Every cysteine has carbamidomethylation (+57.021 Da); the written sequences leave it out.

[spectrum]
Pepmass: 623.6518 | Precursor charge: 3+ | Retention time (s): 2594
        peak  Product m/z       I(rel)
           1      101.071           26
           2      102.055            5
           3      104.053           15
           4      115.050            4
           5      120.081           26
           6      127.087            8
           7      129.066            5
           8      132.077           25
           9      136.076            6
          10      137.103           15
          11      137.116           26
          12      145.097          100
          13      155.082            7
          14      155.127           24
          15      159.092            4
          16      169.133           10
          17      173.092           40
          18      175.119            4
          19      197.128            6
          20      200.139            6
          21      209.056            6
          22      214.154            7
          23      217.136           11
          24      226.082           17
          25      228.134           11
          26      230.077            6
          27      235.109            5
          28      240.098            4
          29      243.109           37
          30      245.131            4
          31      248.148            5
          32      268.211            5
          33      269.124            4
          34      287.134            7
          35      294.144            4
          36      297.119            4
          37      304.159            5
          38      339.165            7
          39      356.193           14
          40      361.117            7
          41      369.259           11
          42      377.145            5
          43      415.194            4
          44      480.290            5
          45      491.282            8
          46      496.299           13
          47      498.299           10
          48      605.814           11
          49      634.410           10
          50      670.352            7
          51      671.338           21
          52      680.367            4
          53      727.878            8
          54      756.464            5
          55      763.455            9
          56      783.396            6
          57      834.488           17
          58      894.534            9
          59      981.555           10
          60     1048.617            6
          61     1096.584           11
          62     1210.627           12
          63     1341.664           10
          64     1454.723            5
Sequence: TANQLMNDFAEK[Label:13C(6)15N(2)]ETLK[Label:13C(6)15N(2)]
Conf.: confident
PTMs: a heavy SILAC label on K12 and a heavy SILAC label on K16 | Elemental formula: C67[13C]12H129N17[15N]4O28S | Calculated mass: 1867.9321 Da | Mass error: +0.8 ppm | Share of listed intensity explained: 71% | Protein's organism: Homo sapiens | Neutral mass: 1867.934 Da | Order not shown by the fragments: T1-A2
Peak identities: {"a2": 145.097, "b2": 173.092, "internal NQ": 243.109, "imm. Q": 101.071, "imm. F": 120.081, "y1-H2O": 137.116, "y1": 155.127, "y11++": 671.338, "y7": 834.488, "imm. M": 104.053, "internal NQL": 356.193, "y10": 1210.627, "y10++": 605.814, "y9": 1096.584, "y3": 369.259, "internal LM-CO": 217.136, "y4": 498.299, "y5": 634.410, "y8": 981.555, "y11": 1341.664, "y6": 763.455, "y12++": 727.878, "y8++": 491.282, "b2-H2O": 155.082, "b3": 287.134, "internal MND": 361.117, "internal ND": 230.077, "y13-NH3++": 783.396, "y2": 268.211, "y4-H2O": 480.290, "internal NDF": 377.145, "imm. E": 102.055, "b4": 415.194, "b3-H2O": 269.124, "internal LM": 245.131}

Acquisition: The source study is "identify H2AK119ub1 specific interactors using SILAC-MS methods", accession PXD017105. organism=Homo sapiens. Experimental condition: strain: HEK293T; material: nuclear extract pull-down; extract: mononucleosome pull-down, in-gel digest; bait: H2AK119ub1 mononucleosome and unmodified H2A mononucleosome mixed. Digestion protease: trypsin. The instrument in this experiment was Q Exactive; ions were fragmented by HCD.